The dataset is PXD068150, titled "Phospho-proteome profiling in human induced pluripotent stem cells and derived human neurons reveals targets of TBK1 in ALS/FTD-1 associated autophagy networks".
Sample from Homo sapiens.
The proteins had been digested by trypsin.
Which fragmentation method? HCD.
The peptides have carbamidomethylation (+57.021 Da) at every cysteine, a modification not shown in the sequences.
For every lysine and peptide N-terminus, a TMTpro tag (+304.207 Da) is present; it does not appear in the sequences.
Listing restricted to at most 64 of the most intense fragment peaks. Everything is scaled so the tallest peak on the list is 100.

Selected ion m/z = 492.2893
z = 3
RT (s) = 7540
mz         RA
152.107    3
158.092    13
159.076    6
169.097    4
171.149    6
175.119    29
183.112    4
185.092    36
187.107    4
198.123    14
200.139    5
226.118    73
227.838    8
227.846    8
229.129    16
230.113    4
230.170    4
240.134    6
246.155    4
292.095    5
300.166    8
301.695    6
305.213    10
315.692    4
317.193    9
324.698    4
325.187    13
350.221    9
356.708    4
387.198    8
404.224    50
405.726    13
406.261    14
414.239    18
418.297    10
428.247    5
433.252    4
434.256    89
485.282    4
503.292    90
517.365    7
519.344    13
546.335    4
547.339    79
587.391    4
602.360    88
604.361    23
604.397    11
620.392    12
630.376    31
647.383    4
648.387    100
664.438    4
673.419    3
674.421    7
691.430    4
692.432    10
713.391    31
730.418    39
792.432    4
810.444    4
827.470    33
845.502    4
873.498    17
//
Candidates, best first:
* ELTPQVVSAAR (very high)
PTMs: only the fixed ones; Formula: C58[13C]7H112N16[15N]2O20; Intensity explained: 82%; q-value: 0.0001; From protein: Vinculin (VCL, P18206); Taxon: Homo sapiens; Order not shown by the fragments: none
Ions assigned: y1-NH3 at 158.092, int. SA at 159.076, int. VS-H2O at 169.097, y1 at 175.119, int. VS at 187.107, int. PQ-CO at 198.123, int. PQ at 226.118, y2-NH3 at 229.129, int. SAA at 230.113, y2 at 246.155, y3-NH3 at 300.166, intact tag at 305.213, y3 at 317.193, int. PQV at 325.187, y7-H2O++ at 356.708, y4-NH3 at 387.198, y4 at 404.224, y8-NH3++ at 405.726, a1 at 406.261, y8++ at 414.239, b1 at 434.256, y5-H2O at 485.282, y5 at 503.292, a2 at 519.344, b2 at 547.339, y6 at 602.360, a3 at 620.392, b3-H2O at 630.376, b3 at 648.387, y7-NH3 at 713.391, y7 at 730.418, y8-NH3 at 810.444, y8 at 827.470, a5 at 845.502, b5 at 873.498